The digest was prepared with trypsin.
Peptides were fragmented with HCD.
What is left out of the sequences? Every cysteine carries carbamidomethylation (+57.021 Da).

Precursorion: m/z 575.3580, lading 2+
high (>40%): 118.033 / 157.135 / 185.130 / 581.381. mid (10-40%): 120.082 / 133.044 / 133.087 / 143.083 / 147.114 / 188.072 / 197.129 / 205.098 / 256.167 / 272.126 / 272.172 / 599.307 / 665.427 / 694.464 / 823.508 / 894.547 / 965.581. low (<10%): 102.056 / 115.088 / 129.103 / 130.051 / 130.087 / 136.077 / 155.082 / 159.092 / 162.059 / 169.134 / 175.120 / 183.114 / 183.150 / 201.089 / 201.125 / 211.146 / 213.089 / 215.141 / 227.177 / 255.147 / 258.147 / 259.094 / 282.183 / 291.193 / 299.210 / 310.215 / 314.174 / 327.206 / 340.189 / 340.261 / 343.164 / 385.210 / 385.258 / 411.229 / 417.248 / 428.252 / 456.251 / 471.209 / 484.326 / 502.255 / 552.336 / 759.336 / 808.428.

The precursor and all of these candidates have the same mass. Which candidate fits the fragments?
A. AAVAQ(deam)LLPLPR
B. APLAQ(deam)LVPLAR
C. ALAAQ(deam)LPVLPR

Choice C (ALAAQ(deam)LPVLPR). How many b and y ions does each candidate match? 4 for A, 2 for B and 14 for C.

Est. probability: 99%
Fragment annotation:
115.088 → internal AA-CO
143.083 → internal AA
157.135 → a2
169.134 → internal PV-CO
175.120 → y1
183.150 → internal LP-CO
185.130 → b2
197.129 → internal PV
201.089 → internal AQ(deam)
211.146 → internal LP
255.147 → y2-NH3
256.167 → b3
272.126 → internal AAQ(deam)
272.172 → y2
291.193 → y5++
299.210 → a4
310.215 → internal LPV
314.174 → internal AQ(deam)L
327.206 → b4
340.189 → internal Q(deam)LP
385.210 → internal LAAQ(deam)
385.258 → y3
411.229 → internal AQ(deam)LP
428.252 → a5
456.251 → b5
484.326 → y4
581.381 → y5
694.464 → y6
823.508 → y7
894.547 → y8
965.581 → y9